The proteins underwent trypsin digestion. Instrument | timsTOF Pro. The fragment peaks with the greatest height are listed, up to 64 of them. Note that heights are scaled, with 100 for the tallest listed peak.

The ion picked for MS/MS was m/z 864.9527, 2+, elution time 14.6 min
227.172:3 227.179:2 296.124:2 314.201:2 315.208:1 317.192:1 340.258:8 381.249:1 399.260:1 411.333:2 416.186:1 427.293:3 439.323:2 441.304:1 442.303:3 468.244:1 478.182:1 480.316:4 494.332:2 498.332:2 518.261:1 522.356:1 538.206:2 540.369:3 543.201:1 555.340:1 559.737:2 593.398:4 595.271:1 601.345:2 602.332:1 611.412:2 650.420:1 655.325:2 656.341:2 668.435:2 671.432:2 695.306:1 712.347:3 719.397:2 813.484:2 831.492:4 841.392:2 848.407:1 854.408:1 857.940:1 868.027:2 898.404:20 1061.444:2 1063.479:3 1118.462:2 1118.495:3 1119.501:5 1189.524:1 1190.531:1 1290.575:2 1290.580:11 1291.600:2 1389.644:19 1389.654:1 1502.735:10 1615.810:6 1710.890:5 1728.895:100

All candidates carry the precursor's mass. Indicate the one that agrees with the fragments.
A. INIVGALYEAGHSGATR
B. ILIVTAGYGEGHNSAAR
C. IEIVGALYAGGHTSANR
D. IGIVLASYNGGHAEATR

Selected: B, ILIVTAGYGEGHNSAAR. Counting the matched b and y ions gives 1 for A, 20 for B, 1 for C and 1 for D.

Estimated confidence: high
Matched peaks:
mz,ion
1728.90,precursor
898.40,y9
1290.58,y13
1502.74,y15
340.26,b3
1615.81,y16
593.40,b6-H2O
831.49,b8
540.37,b5
712.35,y7
427.29,int(LIVT)
1118.50,y11
227.17,b2
655.33,y6
611.41,b6
439.32,b4
813.48,b8-H2O
841.39,y8
411.33,a4
668.44,b7
1190.53,y12 M+1
522.36,b5-H2O
650.42,b7-H2O
518.26,y5
1189.52,y12
1389.65,y14
317.19,y3
595.27,y12++